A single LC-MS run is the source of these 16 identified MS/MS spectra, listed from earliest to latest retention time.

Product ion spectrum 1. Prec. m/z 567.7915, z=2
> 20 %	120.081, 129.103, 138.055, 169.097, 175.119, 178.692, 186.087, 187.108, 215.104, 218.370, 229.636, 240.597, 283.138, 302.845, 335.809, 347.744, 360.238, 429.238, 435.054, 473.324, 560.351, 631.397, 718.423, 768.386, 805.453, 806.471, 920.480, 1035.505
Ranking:
#1 VDDSSASIGKR | 99%
Molecular formula: C45H79N15O19
Precursor neutral mass: 1133.568 Da
Peak identities:
175.12	y1
187.11	a2
215.10	b2
360.24	y3
473.32	y4
560.35	y5
631.40	y6
718.42	y7
805.45	y8
920.48	y9
1035.51	y10

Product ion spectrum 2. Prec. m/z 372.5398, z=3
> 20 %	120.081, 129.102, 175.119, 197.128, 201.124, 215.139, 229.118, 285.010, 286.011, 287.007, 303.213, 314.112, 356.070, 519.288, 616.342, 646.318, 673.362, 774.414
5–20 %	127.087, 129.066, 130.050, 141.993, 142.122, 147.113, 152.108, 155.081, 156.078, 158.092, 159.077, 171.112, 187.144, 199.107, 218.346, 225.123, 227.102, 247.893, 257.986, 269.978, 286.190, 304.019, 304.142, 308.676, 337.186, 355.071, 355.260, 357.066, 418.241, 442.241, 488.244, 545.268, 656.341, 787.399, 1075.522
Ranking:
#1 VEITGPTDRK | 99%
Molecular formula: C47H82N14O17
Precursor neutral mass: 1114.598 Da
Peak identities:
129.10	y1-H2O
147.11	y1
152.11	y2 2+
201.12	a2
229.12	b2
286.19	y2-NH3
303.21	y2
308.68	y5 2+
337.19	y6 2+
418.24	y3
519.29	y4
616.34	y5
656.34	y6-NH3
673.36	y6
774.41	y7

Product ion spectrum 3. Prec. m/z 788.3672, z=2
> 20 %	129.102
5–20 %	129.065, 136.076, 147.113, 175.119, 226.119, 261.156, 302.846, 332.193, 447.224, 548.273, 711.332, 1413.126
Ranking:
#1 KTGSAEGYAYTDANK | 90%
Molecular formula: C67H102N18O26
Precursor neutral mass: 1574.720 Da
Peak identities:
129.10	y1-H2O
136.08	imm. Y
147.11	y1
261.16	y2
332.19	y3
447.22	y4
548.27	y5
711.33	y6

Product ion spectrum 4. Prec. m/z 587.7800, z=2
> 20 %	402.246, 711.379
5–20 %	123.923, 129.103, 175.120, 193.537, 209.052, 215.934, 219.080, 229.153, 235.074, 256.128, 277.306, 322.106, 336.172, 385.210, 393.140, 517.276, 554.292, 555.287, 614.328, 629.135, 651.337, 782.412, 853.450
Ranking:
#1 SSM(ox)AAPPDNLR | 99%
Molecular formula: C47H79N15O18S
Precursor neutral mass: 1173.545 Da
Peak identities:
175.12	y1
219.08	int. M(ox)A
235.07	int. SM(ox)
322.11	b3
393.14	b4
402.25	y3
517.28	y4
614.33	y5
711.38	y6
782.41	y7
853.45	y8

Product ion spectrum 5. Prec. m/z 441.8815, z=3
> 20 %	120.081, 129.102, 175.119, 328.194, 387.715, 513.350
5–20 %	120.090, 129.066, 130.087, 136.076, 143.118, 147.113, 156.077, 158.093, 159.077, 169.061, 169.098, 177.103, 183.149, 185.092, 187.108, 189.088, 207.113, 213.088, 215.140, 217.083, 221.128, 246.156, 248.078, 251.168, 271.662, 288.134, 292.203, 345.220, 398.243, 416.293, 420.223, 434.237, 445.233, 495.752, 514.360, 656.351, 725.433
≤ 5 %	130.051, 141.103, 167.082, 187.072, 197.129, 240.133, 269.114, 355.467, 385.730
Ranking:
#1 EGFTDTGDRVAR | 99%
Molecular formula: C54H86N18O21
Source protein: Heat shock protein hsp9 (ALT_0242, A0AAN4PBE3)
Precursor neutral mass: 1322.623 Da
Peak identities:
120.08	imm. F
158.09	y1-NH3
159.08	a2
169.06	b2-H2O
175.12	y1
187.07	b2
189.09	int. TD-CO
217.08	int. TD
246.16	y2
251.17	y4 2+
328.19	y3-NH3
345.22	y3
387.72	y7 2+
445.23	y8 2+
495.75	y9 2+
656.35	y6-NH3

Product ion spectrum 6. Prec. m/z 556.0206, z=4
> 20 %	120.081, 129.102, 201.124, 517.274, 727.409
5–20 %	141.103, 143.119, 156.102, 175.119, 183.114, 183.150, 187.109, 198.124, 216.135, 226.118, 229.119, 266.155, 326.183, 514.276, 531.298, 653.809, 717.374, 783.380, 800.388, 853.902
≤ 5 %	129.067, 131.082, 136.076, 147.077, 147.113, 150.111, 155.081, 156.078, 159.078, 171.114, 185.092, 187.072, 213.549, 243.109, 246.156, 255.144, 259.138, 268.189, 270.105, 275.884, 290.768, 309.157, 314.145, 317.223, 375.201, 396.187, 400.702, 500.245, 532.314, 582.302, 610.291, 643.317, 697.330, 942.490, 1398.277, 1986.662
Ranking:
#1 DIASKGGQASSGSFQPGDERAR | 90%
Molecular formula: C90H145N31O35
Precursor neutral mass: 2220.053 Da
Peak identities:
120.08	imm. F
175.12	y1
201.12	a2
229.12	b2
243.11	int. GGQ
246.16	y2
266.16	y4 2+
314.15	int. GGQA
400.70	y7 2+
514.28	y4-NH3
531.30	y4
610.29	y11 2+
653.81	y12 2+
697.33	y13 2+
783.38	y7-NH3
800.39	y7
853.90	y17 2+

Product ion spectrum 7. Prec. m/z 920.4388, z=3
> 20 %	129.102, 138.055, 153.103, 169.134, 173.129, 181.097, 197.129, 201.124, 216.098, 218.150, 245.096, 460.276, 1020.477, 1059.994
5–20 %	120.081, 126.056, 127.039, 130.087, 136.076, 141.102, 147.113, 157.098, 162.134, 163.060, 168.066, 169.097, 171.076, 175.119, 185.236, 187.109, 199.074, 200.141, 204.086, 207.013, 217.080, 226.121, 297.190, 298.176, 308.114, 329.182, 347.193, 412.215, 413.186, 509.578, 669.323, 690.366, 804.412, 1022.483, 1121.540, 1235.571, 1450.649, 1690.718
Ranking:
#1 TVPVPM(ox)PAKDQENTNTTDNTELEAK | 99%
Molecular formula: C114H187N31O46S
Precursor neutral mass: 2758.295 Da
Peak identities:
129.10	y1-H2O
130.09	y1-NH3
147.11	y1
173.13	a2
200.14	y2-H2O
201.12	b2
218.15	y2
297.19	int. PAK
298.18	b3
329.18	y3-H2O
347.19	y3
413.19	int. PM(ox)PA
460.28	y4
669.32	int. PAKDQE
690.37	y6
804.41	y7
1020.48	y9
1059.99	y19 2+
1121.54	y10
1235.57	y11
1450.65	y13
1690.72	y15-NH3

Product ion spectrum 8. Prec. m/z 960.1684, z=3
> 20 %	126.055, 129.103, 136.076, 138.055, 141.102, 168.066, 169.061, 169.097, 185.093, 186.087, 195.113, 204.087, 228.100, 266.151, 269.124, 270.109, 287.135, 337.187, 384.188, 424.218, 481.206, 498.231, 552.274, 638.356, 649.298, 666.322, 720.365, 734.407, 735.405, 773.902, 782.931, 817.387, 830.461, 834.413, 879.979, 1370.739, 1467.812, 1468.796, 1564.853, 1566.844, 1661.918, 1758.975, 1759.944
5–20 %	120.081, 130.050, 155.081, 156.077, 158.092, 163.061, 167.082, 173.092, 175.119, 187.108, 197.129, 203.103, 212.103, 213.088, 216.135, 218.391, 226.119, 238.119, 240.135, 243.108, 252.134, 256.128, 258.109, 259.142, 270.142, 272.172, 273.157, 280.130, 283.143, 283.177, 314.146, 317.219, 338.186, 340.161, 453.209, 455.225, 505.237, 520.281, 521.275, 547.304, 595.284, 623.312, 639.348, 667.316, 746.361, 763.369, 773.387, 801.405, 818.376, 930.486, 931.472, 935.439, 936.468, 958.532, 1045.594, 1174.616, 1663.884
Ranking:
#1 NATPAPAPSAQNPPPPPVESKPSVTEAVK | 99%
Molecular formula: C127H204N34O42
Precursor neutral mass: 2877.483 Da
Peak identities:
129.10	y1-H2O
158.09	a2
169.06	b2-NH3
186.09	b2
238.12	int. APS-H2O
240.14	int. APA
256.13	int. APS
259.14	a3
266.15	int. PAP
269.12	b3-H2O
270.11	b3-NH3
287.14	b3
314.15	int. AQN
317.22	y3
337.19	int. PAPA
340.16	int. QNP
384.19	b4
424.22	int. PAPSA
455.23	b5
498.23	int. PSAQN
521.28	int. PAPAPS
547.30	y5
552.27	b6
595.28	int. PSAQNP
623.31	b7
720.37	b8
734.41	y14 2+
782.93	y15 2+
830.46	y8
879.98	y17 2+
1045.59	y10
1174.62	y11
1370.74	y13
1467.81	y14
1564.85	y15
1661.92	y16
1758.98	y17

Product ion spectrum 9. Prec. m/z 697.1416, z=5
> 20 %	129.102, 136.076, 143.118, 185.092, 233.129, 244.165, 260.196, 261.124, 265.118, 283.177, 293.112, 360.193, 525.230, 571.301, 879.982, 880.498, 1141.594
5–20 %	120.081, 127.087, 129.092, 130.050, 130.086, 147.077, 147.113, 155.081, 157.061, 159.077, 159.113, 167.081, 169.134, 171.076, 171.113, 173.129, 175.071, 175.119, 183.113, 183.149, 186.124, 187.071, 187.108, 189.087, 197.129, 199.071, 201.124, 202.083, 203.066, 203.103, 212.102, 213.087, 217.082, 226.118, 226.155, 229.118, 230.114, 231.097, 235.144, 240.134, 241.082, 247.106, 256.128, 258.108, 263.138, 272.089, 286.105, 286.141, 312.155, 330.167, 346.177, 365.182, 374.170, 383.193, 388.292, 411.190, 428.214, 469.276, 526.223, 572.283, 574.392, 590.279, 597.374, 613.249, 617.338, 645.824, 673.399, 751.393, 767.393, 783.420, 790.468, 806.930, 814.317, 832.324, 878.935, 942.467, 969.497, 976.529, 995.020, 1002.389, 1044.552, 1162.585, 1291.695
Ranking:
#1 QEGLDSSDTSNPYVTEPGKSVKGEGETDSVKLK | 90%
Molecular formula: C146H237N39O59
Source protein: Uncharacterized protein (ALT_0428, A0AAN4T6T0)
Precursor neutral mass: 3480.672 Da
Peak identities:
129.10	y1-H2O
130.09	y1-NH3
136.08	imm. Y
147.11	y1
230.11	a2
241.08	b2-NH3
258.11	b2
260.20	y2
283.18	int. PGK
286.14	int. GLD
312.16	int. VTE-H2O
330.17	int. VTE
360.19	int. PYV
388.29	y3
411.19	b4-NH3
428.21	b4
469.28	int. PGKSV
525.23	b5-H2O
574.39	y5
590.28	int. PYVTE
597.37	int. PGKSVK
613.25	b6-NH3
783.42	y22 3+
790.47	y7
814.32	b8-H2O
832.32	b8
879.98	y17 2+
976.53	y9
995.02	y19 2+
1002.39	b10-H2O
1044.55	y20 2+
1162.59	y11

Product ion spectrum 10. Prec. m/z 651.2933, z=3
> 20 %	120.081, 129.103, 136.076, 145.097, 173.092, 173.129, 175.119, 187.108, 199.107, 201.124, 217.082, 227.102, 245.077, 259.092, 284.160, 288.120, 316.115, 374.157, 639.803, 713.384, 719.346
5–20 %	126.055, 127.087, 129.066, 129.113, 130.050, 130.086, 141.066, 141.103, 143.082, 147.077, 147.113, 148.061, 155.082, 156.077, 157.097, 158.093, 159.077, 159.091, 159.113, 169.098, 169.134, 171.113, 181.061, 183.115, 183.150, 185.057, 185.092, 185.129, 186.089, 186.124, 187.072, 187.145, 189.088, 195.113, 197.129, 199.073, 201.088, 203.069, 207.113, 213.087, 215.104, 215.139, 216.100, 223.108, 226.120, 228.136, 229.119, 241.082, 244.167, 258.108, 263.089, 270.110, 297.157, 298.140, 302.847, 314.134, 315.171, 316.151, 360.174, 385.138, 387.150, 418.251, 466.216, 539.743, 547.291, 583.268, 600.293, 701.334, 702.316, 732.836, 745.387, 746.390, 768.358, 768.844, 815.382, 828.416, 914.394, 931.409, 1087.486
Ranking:
#1 TADEAADLSFPDGDESRR | 99%
Molecular formula: C79H122N24O34
Precursor neutral mass: 1950.858 Da
Peak identities:
120.08	imm. F
129.11	imm. R
145.10	a2
155.08	b2-H2O
158.09	y1-NH3
173.09	b2
175.12	y1
258.11	int. AAD
270.11	b3-H2O
288.12	b3
298.14	int. DLS-H2O
316.12	int. ADE
316.15	int. DLS
360.17	y6 2+
385.14	int. PDGD
387.15	int. ADEA
418.25	y3
466.22	y8 2+
539.74	y9 2+
547.29	y4
583.27	y10 2+
639.80	y11 2+
701.33	y6-H2O
702.32	y6-NH3
719.35	y6
732.84	y13 2+
768.36	y14 2+
914.39	y8-NH3
931.41	y8

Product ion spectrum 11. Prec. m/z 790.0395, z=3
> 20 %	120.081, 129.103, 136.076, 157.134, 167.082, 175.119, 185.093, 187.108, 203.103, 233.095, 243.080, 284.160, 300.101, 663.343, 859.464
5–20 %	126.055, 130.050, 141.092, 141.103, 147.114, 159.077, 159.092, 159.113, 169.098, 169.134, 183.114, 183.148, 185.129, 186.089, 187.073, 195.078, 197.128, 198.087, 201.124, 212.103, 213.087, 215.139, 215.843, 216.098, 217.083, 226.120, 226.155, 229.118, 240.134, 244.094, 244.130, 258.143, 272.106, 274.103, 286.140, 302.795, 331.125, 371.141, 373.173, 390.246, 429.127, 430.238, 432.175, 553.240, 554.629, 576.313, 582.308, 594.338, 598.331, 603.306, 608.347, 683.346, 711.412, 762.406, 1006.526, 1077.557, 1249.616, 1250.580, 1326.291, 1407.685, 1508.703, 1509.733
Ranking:
#1 EMGASGEVVTGTGDAFPVSGESKR | 90%
Molecular formula: C98H158N28O38S
Precursor neutral mass: 2367.097 Da
Peak identities:
120.08	imm. F
175.12	y1
198.09	int. GAS-H2O
216.10	int. GAS
226.12	int. VSG-H2O
233.10	a2
240.13	int. VTG-H2O
243.08	b2-H2O
244.09	int. GDA
244.13	int. VSG
258.14	int. VTG
274.10	int. SGE
284.16	int. PVS
286.14	int. GEV
300.10	b3-H2O
331.13	int. GTGD
371.14	b4-H2O
373.17	int. SGEV
390.25	y3
430.24	y8 2+
576.31	y5
663.34	y6
762.41	y7
859.46	y8
1006.53	y9
1077.56	y10
1249.62	y12
1407.69	y14

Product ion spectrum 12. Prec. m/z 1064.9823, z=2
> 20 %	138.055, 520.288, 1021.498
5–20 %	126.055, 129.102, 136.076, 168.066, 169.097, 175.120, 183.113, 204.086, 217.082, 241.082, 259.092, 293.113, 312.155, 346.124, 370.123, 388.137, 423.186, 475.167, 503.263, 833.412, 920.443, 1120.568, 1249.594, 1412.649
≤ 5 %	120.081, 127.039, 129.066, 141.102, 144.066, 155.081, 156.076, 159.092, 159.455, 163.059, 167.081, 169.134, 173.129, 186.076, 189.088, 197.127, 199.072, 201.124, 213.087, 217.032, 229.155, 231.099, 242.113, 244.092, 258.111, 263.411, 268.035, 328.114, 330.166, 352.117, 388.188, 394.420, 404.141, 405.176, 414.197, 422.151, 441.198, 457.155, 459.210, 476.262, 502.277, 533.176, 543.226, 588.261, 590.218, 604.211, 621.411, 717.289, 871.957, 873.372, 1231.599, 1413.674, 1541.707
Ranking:
#1 ISEEEEYEVTSPTDPTFR | 99%
Molecular formula: C92H137N21O37
Precursor neutral mass: 2127.950 Da
Peak identities:
120.08	imm. F
136.08	imm. Y
173.13	a2
175.12	y1
183.11	b2-H2O
189.09	int. TS
199.07	int. SE-H2O
201.12	b2
213.09	int. DP
217.08	int. SE
231.10	int. EE-CO
241.08	int. EE-H2O
259.09	int. EE
293.11	int. EY
312.16	b3-H2O
328.11	int. SEE-H2O
330.17	b3
346.12	int. SEE
370.12	int. EEE-H2O
388.14	int. EEE
441.20	b4-H2O
459.21	b4
475.17	int. SEEE
502.28	y4-H2O
503.26	y4-NH3
520.29	y4
588.26	b5
717.29	b6
833.41	y7
920.44	y8
1021.50	y9
1120.57	y10
1231.60	y11-H2O
1249.59	y11
1412.65	y12
1541.71	y13

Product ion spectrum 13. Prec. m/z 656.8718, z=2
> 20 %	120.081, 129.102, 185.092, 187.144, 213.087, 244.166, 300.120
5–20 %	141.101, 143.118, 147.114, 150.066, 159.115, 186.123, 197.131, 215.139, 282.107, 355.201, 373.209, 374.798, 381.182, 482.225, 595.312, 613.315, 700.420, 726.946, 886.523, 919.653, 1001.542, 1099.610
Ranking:
#1 TLPDSVTIIEPK | 99%
Molecular formula: C59H101N13O20
Precursor neutral mass: 1311.729 Da
Peak identities:
129.10	y1-H2O
147.11	y1
185.09	int. PD-CO
187.14	a2
197.13	b2-H2O
213.09	int. PD
215.14	b2
244.17	y2
282.11	int. PDS-H2O
300.12	int. PDS
355.20	y3-H2O
373.21	y3
595.31	b6-H2O
613.32	b6
700.42	y6
886.52	y8
1001.54	y9

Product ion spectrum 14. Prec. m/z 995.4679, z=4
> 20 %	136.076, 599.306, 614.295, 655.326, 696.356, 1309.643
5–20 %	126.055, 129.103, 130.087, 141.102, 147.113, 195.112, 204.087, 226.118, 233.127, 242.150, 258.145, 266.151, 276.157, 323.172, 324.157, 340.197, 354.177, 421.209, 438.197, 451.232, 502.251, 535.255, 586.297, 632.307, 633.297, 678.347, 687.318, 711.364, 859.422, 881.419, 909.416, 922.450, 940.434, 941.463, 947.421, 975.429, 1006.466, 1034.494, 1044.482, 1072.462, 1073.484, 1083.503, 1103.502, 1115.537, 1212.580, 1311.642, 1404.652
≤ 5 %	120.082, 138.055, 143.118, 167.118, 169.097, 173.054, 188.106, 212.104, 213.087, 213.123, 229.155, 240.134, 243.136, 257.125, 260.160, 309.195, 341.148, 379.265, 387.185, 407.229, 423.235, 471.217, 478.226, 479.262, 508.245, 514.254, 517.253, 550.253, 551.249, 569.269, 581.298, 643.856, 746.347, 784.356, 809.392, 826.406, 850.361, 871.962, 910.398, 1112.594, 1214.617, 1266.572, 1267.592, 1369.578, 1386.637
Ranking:
#1 GLGGPPPESAGYYASPPPPPPQDGGYYPPAGQYPPPEEK | 90%
Molecular formula: C185H256N42O57
Precursor neutral mass: 3977.842 Da
Peak identities:
129.10	y1-H2O
130.09	y1-NH3
136.08	imm. Y
141.10	int. PA-CO
143.12	a2
147.11	y1
167.12	int. PP-CO
169.10	int. PA
173.05	int. DG
195.11	int. PP
212.10	int. GGP
226.12	int. PQ
257.13	int. AGQ
258.15	y2-H2O
266.15	int. PPA
276.16	y2
323.17	int. PPQ
324.16	int. PPE
341.15	int. PQD
354.18	int. PAGQ
387.19	y3-H2O
421.21	y7-H2O 2+
438.20	int. PPQD
451.23	int. PPAGQ
479.26	b6
502.25	y4
508.25	int. PPPES
535.26	int. PPPQD
550.25	int. PPPEE
581.30	y5-H2O
599.31	y5
614.30	int. PPAGQY
632.31	int. PPPPQD
655.33	y12 2+
678.35	y6-H2O
696.36	y6
809.39	y14-H2O 2+
859.42	y7
1083.50	b12
1115.54	y10
1212.58	y11
1309.64	y12
1386.64	b15-H2O
1404.65	b15

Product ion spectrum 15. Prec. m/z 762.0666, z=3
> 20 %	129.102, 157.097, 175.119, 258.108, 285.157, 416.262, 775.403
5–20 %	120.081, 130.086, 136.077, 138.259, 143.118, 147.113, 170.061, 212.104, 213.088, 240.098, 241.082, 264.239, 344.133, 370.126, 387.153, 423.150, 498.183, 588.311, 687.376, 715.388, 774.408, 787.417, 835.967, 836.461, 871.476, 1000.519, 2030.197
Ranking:
#1 GVQEEAGLAETGRVLSVGDGIAR | 90%
Molecular formula: C95H162N30O35
Precursor neutral mass: 2283.178 Da
Peak identities:
129.10	a2
157.10	b2
175.12	y1
240.10	int. QE-H2O
258.11	int. QE
285.16	b3
387.15	int. QEE
416.26	y4
588.31	y6
687.38	y7
715.39	y14 2+
774.41	y8
835.97	y17 2+
871.48	y18 2+
1000.52	y20 2+

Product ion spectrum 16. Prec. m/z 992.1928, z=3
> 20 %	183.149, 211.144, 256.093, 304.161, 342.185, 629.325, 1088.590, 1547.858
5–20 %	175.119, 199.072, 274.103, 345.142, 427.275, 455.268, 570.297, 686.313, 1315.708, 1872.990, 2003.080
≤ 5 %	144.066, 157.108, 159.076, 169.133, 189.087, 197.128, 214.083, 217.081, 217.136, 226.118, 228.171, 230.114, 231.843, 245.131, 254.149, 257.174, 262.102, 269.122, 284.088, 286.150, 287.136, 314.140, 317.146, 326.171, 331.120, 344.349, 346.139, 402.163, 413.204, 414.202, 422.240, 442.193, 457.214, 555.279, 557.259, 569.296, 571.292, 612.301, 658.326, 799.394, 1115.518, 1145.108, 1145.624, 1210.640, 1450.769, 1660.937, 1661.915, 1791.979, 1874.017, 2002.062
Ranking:
#1 DTGAPIMIPVGPATLGRIVNVTGDPIDER | 90%
Molecular formula: C129H216N36O42S
Source protein: ATP synthase subunit beta (ALT_6873, A0AAN4PNT8)
Precursor neutral mass: 2973.557 Da
Peak identities:
157.11	y1-H2O
159.08	int. TG
169.13	int. PV-CO
175.12	y1
183.15	int. PI-CO
189.09	a2
197.13	int. PV
199.07	b2-H2O
211.14	int. PI
217.08	b2
217.14	int. IM-CO
226.12	int. GAP
230.11	int. TGA
245.13	int. IM
254.15	int. PVG
256.09	b3-H2O
274.10	b3
286.15	y2-H2O
287.14	y2-NH3
304.16	y2
317.15	a4
326.17	int. DPI
342.19	int. PIM
345.14	b4
402.16	y3-NH3
422.24	int. PVGPA
442.19	b5
455.27	int. PIMI
555.28	b6
612.30	y5-NH3
629.33	y5
658.33	a7
686.31	b7
799.39	b8
1088.59	y21 2+
1115.52	y10
1210.64	y23 2+
1315.71	y25 2+

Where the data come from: Conditions of this sample: material: conidial surface peptides (trypsin shaving); medium: potato dextrose agar. Protease for the digest: trypsin. The instrument was Q Exactive HF.